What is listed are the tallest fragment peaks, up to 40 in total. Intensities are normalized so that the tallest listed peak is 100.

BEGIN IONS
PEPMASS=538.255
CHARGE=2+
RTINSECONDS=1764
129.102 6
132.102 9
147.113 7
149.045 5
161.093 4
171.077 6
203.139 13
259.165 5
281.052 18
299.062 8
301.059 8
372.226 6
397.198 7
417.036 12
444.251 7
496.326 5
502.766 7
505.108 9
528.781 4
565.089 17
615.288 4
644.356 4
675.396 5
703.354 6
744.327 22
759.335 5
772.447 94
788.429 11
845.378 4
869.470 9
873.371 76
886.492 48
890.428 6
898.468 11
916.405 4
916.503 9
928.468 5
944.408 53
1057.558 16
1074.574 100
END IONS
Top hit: GQSRDAEEAI - very strong, 99%
PTMs: none | Monoisotopic mass: 1074.4942 Da | Bond coverage: 5 of 9 | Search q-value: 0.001 | Source protein: Collagen alpha-1(VI) chain (COL6A1, P12109) | Location: 219-228 | Protein's organism: Homo sapiens | Residues whose order the peaks leave open: G1-Q2, S3-A6
Marked peaks:
| m/z | ion |
|---|---|
| 132.102 | y1+ +I |
| 203.139 | y2+ +A |
| 890.428 | y8+ |
| 615.288 | b6+ |
| 744.327 | b7+ +E |
| 873.371 | b8+ +E |
| 944.408 | b9+ +A |
| 845.378 | a8+ |
Likely also present: STNPFRPQK, 2+, precursor 537.79. Ions: y1+ 147.113, y3+ 372.226, y5+ 675.396, b6+ 703.354, y6+ 772.447, y7+ 886.492, b8+ 928.468

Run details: Organism(s): Homo sapiens. Conditions of this sample: material: primary tumor tissue (colon); clinical group: gastrointestinal stromal tumor; extract: HLA class I peptides (W6/32 immunoprecipitation). Which protease was used? None; the peptides were measured undigested. The instrument was Orbitrap Ascend.